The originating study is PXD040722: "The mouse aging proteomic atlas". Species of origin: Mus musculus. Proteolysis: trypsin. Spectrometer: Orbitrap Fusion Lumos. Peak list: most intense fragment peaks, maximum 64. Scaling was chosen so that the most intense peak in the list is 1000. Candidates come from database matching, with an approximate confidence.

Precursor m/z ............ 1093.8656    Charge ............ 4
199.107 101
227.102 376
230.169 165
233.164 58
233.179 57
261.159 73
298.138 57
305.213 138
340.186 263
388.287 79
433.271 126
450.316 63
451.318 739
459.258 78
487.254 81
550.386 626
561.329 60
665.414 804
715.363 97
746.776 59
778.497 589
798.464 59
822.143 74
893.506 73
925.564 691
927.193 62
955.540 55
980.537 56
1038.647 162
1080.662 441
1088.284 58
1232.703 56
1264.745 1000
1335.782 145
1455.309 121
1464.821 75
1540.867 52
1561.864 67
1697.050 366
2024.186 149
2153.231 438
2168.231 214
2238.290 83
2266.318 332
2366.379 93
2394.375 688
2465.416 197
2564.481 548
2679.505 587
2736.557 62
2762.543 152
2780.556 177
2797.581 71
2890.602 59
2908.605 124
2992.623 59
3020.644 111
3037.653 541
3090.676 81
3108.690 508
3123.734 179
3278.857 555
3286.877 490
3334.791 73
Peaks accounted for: 451.318 -> y(1); 550.386 -> y(2); 665.414 -> y(3); 778.497 -> y(4); 925.564 -> y(5); 1038.647 -> y(6); 1335.782 -> y(9); 1464.821 -> y(10); 433.271 -> b(1); 561.329 -> b(3); 1080.662 -> b(5); 1264.745 -> b(7); 1697.050 -> b(8); 2024.186 -> b(11); 2153.231 -> b(12); 2266.318 -> b(13); 2394.375 -> b(14); 2465.416 -> b(15); 2564.481 -> b(16); 2679.505 -> b(17); 2780.556 -> b(18); 2908.605 -> b(19); 3037.653 -> b(20); 3108.690 -> b(21); 3334.791 -> b(23); 2762.543 -> b(18)-H2O; 2890.602 -> b(19)-H2O; 3020.644 -> b(20)-NH3; 3090.676 -> b(21)-H2O; 2366.379 -> a(14); 199.107 -> internal-PT; 227.102 -> internal-PE; 233.164 -> internal-IF-CO; 261.159 -> internal-IF; 298.138 -> internal-EAP; 340.186 -> internal-PEI; 487.254 -> internal-PEIF; 715.363 -> internal-PEIFLD; 305.213 -> tag ion
Matches:
  (tmtpro)-QGASK(tmtpro)PSK(tmtpro)PTEEIQAVDTQEAPEIFLDVK(tmtpro) - 99%
Mods: a TMTpro tag on the N-terminus, a TMTpro tag on K5, a TMTpro tag on K8 and a TMTpro tag on K29
Monoisotopic mass: 4371.4320 Da
Precursor error: +0.3 ppm
Intensity explained: 80%
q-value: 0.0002
Source protein: Titin (Ttn, A2ASS6)
Measured neutral mass: 4371.433 Da